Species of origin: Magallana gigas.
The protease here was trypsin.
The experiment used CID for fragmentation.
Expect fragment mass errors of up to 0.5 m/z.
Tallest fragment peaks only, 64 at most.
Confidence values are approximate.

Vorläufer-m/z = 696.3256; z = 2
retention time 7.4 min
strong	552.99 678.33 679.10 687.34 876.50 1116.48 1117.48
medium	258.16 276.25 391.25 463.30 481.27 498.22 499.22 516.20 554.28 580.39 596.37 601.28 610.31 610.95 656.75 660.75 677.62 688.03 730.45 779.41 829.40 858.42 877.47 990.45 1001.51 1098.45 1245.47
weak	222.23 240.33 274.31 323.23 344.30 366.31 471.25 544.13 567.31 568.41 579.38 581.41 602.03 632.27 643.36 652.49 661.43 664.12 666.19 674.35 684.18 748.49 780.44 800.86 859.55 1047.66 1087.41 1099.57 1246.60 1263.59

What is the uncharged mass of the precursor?
Evaluating 2 × (m/z − 1.00728) gives 1390.637 Da.

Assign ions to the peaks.
mz,ion
276.25,y2 +EK
391.25,y3 +D
554.28,y4 +Y
779.41,y6 +PK
876.50,y7 +P
990.45,y8 +N
1047.66,y9 +G
552.99,y10 2+ +G
610.31,y11 2+ +D
516.20,b6
1001.51,b10
1116.48,b11 +D
1245.47,b12 +E
258.16,y2-H2O
858.42,y7-H2O
498.22,b6-H2O
596.37,b7-NH3
1098.45,b11-H2O
687.34,p-H2O 2+
780.44,y6 isotope
859.55,y7-H2O isotope
877.47,y7 isotope
1117.48,b11 isotope
1246.60,b12 isotope

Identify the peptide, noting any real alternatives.
ATDGGNPPKYDEK (99%)